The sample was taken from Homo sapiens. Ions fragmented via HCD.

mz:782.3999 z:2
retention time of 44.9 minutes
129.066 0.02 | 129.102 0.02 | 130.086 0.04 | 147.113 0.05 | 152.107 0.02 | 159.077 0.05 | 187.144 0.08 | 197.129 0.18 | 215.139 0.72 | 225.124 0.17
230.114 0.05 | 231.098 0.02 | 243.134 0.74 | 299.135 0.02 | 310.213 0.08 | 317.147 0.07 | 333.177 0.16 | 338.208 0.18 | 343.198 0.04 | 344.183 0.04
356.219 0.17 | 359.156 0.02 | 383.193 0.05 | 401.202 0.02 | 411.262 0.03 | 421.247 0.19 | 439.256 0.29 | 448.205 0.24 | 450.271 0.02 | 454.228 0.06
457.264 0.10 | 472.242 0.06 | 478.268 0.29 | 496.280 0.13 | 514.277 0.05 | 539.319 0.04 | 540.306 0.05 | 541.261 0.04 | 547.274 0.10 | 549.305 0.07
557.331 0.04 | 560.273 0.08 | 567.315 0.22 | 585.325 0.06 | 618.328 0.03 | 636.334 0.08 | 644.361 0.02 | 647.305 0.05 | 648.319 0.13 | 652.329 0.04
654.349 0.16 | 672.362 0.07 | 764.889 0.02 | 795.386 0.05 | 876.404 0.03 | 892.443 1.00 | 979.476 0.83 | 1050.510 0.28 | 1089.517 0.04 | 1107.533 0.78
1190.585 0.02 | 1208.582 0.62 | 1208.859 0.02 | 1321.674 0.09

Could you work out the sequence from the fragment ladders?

The precursor, m/z 782.3999 with charge state 2+, has neutral mass 1562.785 Da.

y ions read from the C-terminal end; the starting point is water plus a proton (19.018):
y1 147.113: +128.095 = K
y? 333.177: +186.064 = tentatively W, or A + D, or E + G, order unknown
y? 448.205: +115.028 = D
y? 547.274: +99.069 = V
y? 648.319: +101.045 = T
y? 795.386: +147.067 = F
y? 892.443: +97.057 = P
y? 979.476: +87.033 = S
y? 1050.510: +71.034 = A
y? 1107.533: +57.023 = G
y? 1208.582: +101.049 = T
y? 1321.674: +113.092 = L/I
MH+ exceeds the last y ion by 242.12, corresponding to tentatively E + L/I, or K + N, or N + Q, order unknown

We read the b series from the N-terminus, starting from a proton (1.007):
b2 243.134: +242.127 = tentatively E + L/I, or K + N, order unknown
b3 356.219: +113.085 = L/I
b4 457.264: +101.045 = T
b? 585.325: +128.061 = tentatively Q, or A + G, order unknown
b? 672.362: +87.037 = S

Sequence with mass gaps: <242.127>LTGASPFTVD<186.064>K. Read L as L or I.

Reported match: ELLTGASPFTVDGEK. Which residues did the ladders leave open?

242.127 Da is EL, whose residues add up to 242.127.
186.064 Da is GE, whose residues add up to 186.064.
Calculated mass 1562.783 Da; observed 1562.785 Da.

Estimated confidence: near certain, 99%
Peaks accounted for: 147.113 -> y1 | 333.177 -> y3 | 448.205 -> y4 | 547.274 -> y5 | 648.319 -> y6 | 795.386 -> y7 | 892.443 -> y8 | 979.476 -> y9 | 1050.510 -> y10 | 1107.533 -> y11 | 1208.582 -> y12 | 1321.674 -> y13 | 243.134 -> b2 | 356.219 -> b3 | 457.264 -> b4 | 585.325 -> b6 | 672.362 -> b7 | 129.102 -> y1-H2O | 130.086 -> y1-NH3 | 1089.517 -> y11-H2O | 652.329 -> y13-H2O(2+) | 225.124 -> b2-H2O | 338.208 -> b3-H2O | 439.256 -> b4-H2O | 496.280 -> b5-H2O | 567.315 -> b6-H2O | 654.349 -> b7-H2O | 215.139 -> a2 | 557.331 -> a6 | 644.361 -> a7 | 129.066 -> GA internal | 159.077 -> TG internal | 230.114 -> TGA internal | 317.147 -> TGAS internal | 343.198 -> LTGA internal | 560.273 -> PFTVD internal